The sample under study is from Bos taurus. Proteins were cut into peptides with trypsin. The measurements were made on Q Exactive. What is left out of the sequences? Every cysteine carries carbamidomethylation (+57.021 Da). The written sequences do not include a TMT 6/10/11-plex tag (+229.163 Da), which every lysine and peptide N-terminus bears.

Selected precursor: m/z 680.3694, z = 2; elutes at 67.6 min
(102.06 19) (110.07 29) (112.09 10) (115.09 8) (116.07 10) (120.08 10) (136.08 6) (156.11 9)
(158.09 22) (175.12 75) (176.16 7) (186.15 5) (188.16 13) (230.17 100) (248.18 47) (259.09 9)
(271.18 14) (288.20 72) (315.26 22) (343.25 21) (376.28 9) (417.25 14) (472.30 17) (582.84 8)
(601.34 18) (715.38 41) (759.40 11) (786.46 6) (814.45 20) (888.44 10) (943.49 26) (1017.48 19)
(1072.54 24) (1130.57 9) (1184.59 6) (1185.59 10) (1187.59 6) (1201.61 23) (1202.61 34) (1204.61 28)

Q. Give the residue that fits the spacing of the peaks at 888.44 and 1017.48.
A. The step is 129.04; glutamate (E) has residue mass 129.04 and matches it.

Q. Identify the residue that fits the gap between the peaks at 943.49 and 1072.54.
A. The two peaks differ by 129.05; this matches glutamate (E), residue mass 129.04.

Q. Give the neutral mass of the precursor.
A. Evaluating 2 × (m/z − 1.00728) gives 1358.724 Da.

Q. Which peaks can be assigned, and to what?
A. Imm-E 102.06, Imm-R-NH3 112.09, y1-NH3 158.09, y1 175.12, whole tag 230.17, internal EE 259.09, y2-NH3 271.18, y2 288.20, a1 315.26, b1 343.25, y3 417.25, b2 472.30, b3 601.34, b4 715.38, y6 759.40, a5 786.46, b5 814.45, y7 888.44, b6 943.49, y8 1017.48, b7 1072.54

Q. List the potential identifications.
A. IEENVEELR 0.99